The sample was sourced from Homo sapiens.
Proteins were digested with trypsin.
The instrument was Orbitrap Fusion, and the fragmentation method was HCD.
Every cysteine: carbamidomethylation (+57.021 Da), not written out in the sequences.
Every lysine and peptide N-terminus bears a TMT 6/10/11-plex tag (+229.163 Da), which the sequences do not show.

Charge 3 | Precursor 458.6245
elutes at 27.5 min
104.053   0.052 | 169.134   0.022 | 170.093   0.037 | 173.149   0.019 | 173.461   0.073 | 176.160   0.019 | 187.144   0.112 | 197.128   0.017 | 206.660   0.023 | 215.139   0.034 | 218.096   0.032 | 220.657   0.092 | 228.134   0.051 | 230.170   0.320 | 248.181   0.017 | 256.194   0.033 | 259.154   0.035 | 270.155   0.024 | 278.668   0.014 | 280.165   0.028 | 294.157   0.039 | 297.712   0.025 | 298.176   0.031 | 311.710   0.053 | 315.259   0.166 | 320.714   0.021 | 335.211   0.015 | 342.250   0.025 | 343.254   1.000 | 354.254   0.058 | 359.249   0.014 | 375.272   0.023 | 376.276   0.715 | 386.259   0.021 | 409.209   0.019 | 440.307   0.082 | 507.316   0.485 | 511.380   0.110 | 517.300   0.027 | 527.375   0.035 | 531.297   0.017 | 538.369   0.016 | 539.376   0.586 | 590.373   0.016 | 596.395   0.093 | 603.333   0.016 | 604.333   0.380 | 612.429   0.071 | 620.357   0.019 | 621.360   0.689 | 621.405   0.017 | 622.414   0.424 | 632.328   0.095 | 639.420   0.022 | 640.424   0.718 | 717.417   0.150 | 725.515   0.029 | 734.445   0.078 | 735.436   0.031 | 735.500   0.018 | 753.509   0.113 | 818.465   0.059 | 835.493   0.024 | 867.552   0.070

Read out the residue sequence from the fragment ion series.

The neutral mass is 1372.852 Da for the 3+ precursor at m/z 458.6245.

For the y series, read from the C-terminus and start from water plus a proton (19.018):
y1 376.276: +357.258 = K(+229.16)
y2 507.316: +131.040 = M
y3 621.360: +114.044 = N
y4 734.445: +113.085 = L/I
y5 835.493: +101.048 = T
Remaining mass between the last y ion and MH+: 538.37 = residues not identified by this step

b series | from N-terminus | start H+ (1.007):
b1 343.254: +342.247 = L/I with the terminal +229.16
b2 440.307: +97.053 = P
b3 539.376: +99.069 = V
b4 640.424: +101.048 = T
b5 753.509: +113.085 = L/I
b6 867.552: +114.043 = N
Taking water and the last b ion from MH+ leaves 488.30 = perhaps K(+229.16) + M (order unknown)

With a calculated mass of 1372.852 Da, IPVTLNMK is the matched peptide. Telling L from I takes more than these masses.

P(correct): 99%
Ions assigned:
ion	m/z
immonium M	104.053
int. PV-CO	169.134
int. TL-CO	187.144
int. PV	197.128
int. TL	215.139
int. LN	228.134
whole tag	230.170
int. PVT-H2O	280.165
int. PVT	298.176
a1	315.259
b1	343.254
y1-NH3	359.249
y1	376.276
b2	440.307
y2	507.316
a3	511.380
b3	539.376
y3-NH3	604.333
a4	612.429
y3	621.360
b4-H2O	622.414
b4	640.424
y4-NH3	717.417
a5	725.515
y4	734.445
b5-H2O	735.500
b5	753.509
y5-NH3	818.465
y5	835.493
b6	867.552